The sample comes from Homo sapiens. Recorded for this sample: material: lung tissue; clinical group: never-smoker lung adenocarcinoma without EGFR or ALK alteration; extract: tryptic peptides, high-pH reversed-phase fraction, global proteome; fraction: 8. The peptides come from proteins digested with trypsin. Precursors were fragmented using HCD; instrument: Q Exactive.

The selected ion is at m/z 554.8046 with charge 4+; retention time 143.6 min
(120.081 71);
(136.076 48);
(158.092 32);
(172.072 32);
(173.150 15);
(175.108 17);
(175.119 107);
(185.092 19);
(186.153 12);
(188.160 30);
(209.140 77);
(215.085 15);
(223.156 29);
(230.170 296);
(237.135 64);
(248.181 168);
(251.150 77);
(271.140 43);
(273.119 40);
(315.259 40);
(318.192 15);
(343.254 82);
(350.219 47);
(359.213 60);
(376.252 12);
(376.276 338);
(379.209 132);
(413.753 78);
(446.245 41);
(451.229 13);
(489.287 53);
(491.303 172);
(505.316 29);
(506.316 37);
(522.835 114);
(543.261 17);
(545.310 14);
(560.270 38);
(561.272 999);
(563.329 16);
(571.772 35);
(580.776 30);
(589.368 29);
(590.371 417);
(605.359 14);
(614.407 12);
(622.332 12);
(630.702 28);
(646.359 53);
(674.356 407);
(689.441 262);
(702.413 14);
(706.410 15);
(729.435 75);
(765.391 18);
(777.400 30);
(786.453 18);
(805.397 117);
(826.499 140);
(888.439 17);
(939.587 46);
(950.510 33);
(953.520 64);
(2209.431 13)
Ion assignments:
* 376.28 = y1 +K(tmt)
* 491.30 = y2 +D
* 590.37 = y3 +V
* 689.44 = y4 +V
* 826.50 = y5 +H
* 413.75 = y5^2
* 939.59 = y6 +I
* 605.36 = y9^2 +NGV
* 706.41 = y11^2 +TT
* 359.21 = b1 +(tmt)-E
* 446.25 = b2 +S
* 561.27 = b3 +D
* 674.36 = b4 +I
* 805.40 = b5 +M
* 543.26 = b3-H2O
* 888.44 = b6-H2O
* 646.36 = a4
* 777.40 = a5
* 172.07 = int NG
* 209.14 = int HV-CO
* 223.16 = int IH-CO
* 237.14 = int HV
* 251.15 = int IH
* 271.14 = int NGV
* 273.12 = int TNG
* 350.22 = int VIH
* 451.23 = int HVVD
* 230.17 = whole tag
Ranking:
  (tmt)-ESDIMTTNGVIHVVDK(tmt): 99%
PTMs: a TMT 6/10/11-plex tag on the N-terminus and a TMT 6/10/11-plex tag on K16
Calculated mass: 2215.1924 Da
Mass error: -1.4 ppm
Share of listed intensity explained: 72%
Bonds covered: 12 of 15
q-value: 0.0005
Protein's organism: Homo sapiens
Observed mass: 2215.189 Da
Residues whose order the peaks leave open: N8-V10